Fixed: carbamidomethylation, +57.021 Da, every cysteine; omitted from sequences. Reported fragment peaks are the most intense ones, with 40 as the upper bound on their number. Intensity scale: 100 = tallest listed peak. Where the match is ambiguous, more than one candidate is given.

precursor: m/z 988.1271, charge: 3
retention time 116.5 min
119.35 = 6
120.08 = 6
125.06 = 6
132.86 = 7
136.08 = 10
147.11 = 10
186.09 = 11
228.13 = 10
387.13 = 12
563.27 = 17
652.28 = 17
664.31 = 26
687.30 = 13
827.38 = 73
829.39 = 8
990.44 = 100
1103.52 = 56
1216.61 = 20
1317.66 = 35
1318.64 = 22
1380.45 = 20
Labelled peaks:
* 147.11 = y1+
* 563.27 = y5+
* 664.31 = y6+
* 827.38 = y7+
* 990.44 = y8+
* 1103.52 = y9+
* 1216.61 = y10+
* 1317.66 = y11+
* 186.09 = b2+
* 687.30 = b7+
* 136.08 = immonium Y
Match: NADTDGLAGLQQM(ox)AGDATLLYYTTDEAK
Match confidence: strong, 90%
Mods: oxidation on M13; Chemical formula: C125H196N32O49S; Monoisotopic mass: 2961.3550 Da; Precursor error: +1.5 ppm; Intensity explained: 77%; Cleavages seen: 10 of 27; From protein: 1,4-dihydroxy-2-naphthoyl-CoA synthase (menB, Q99V48); Measured neutral mass: 2961.359 Da

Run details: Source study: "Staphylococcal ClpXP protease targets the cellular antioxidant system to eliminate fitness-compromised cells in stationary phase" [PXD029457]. The specimen is from Staphylococcus aureus. Protease used: trypsin. MS used: Orbitrap Fusion Lumos.